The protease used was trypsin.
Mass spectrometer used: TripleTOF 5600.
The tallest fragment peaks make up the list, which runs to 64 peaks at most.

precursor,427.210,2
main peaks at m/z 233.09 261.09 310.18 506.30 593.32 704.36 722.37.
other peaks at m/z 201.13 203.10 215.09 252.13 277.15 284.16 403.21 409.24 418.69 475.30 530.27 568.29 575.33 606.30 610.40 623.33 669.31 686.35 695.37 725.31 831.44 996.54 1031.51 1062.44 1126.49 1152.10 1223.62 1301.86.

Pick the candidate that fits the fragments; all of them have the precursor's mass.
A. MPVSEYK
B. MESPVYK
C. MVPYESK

B, i.e. MESPVYK.

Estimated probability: 99%
Fragment assignments:
- a2+, 233.09
- b2+, 261.09
- y2+, 310.18
- y3+, 409.24
- precursor-NH3++, 418.69
- y4+, 506.30
- y5+, 593.32
- y6-H2O+, 704.36
- y6+, 722.37